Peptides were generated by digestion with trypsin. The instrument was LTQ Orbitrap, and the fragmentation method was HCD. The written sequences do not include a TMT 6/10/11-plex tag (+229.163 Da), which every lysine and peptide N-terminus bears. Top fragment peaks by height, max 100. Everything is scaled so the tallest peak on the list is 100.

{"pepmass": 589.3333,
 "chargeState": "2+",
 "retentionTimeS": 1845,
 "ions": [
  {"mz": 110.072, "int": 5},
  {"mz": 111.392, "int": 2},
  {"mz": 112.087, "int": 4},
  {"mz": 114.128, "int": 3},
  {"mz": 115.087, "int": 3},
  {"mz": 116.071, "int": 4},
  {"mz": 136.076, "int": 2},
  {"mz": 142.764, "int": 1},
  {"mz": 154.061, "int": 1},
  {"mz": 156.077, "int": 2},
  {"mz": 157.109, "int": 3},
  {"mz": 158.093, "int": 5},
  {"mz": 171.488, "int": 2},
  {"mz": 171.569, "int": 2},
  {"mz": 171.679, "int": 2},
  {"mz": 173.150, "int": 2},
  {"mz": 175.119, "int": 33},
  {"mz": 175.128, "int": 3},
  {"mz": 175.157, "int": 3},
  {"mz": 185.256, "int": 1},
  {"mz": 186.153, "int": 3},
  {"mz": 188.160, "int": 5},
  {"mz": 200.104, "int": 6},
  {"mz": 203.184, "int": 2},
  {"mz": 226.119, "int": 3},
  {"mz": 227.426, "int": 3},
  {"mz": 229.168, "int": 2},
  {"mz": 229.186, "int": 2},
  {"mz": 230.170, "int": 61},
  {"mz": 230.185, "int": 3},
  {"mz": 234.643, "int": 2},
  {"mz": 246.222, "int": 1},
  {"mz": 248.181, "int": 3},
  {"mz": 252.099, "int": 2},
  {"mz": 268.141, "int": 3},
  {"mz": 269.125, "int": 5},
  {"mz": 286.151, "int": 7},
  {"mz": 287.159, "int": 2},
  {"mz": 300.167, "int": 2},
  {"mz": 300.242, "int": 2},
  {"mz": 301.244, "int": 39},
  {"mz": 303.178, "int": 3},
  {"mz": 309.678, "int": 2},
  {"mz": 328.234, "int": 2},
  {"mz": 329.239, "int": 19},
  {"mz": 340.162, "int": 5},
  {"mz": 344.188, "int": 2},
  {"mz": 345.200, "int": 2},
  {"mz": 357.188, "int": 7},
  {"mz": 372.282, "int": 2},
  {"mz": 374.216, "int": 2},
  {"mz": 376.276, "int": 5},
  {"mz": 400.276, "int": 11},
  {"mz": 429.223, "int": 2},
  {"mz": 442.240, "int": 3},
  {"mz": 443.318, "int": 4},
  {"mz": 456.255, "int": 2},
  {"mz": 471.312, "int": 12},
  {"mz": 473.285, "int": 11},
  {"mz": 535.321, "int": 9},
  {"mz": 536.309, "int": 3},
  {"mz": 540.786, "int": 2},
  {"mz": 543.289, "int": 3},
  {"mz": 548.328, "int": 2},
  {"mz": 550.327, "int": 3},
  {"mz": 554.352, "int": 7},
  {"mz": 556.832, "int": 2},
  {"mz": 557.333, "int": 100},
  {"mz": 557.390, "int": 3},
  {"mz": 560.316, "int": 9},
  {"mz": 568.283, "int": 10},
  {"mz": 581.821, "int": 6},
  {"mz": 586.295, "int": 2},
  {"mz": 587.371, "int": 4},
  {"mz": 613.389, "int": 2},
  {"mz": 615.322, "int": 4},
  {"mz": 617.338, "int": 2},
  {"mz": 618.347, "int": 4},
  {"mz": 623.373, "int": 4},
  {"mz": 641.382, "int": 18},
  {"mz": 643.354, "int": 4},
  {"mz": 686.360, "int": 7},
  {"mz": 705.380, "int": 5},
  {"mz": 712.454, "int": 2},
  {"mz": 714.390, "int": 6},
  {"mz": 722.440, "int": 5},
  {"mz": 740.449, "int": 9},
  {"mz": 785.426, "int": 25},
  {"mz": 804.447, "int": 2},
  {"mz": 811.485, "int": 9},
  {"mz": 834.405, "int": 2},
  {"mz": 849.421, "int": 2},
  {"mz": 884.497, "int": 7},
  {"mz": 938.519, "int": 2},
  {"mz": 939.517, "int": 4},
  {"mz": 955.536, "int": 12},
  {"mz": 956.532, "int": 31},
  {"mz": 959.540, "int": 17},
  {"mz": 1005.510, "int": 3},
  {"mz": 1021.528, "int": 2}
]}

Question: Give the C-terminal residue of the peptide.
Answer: Arginine, i.e. R.

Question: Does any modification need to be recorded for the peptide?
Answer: Yes. Modification(s): oxidation on M4.

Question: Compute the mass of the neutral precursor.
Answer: 1176.652 Da, which is the difference m/z − 1.00728 multiplied by 2.

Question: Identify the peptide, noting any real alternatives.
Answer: VAAM[Oxidation]SVAQR
Confidence: secure

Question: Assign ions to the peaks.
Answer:
557.333	parent-CH4SO²⁺
230.170	tag ion
301.244	a1
175.119	y1
785.426	y8-CH4SO
329.239	b1
641.382	b5-CH4SO
471.312	b3
400.276	b2
473.285	y4
811.485	b7-CH4SO
740.449	b6-CH4SO
560.316	y5
286.151	y2-NH3
554.352	b4-CH4SO
357.188	y3-NH3
714.390	y7-CH4SO
158.093	y1-NH3
705.380	b5
112.087	immonium R-NH3
443.318	a3
643.354	y6-CH4SO
618.347	b4
157.109	y1-H2O
543.289	y5-NH3
303.178	y2
849.421	y8
372.282	a2
374.216	y3
456.255	y4-NH3
804.447	b6

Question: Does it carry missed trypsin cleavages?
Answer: Missed cleavages: none.

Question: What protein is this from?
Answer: ATP-dependent RNA helicase DHX15 (DHX15, O43143), residues 196 to 204.

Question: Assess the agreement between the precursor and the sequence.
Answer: The calculated m/z comes out at 589.3317, for an error of +2.8 ppm.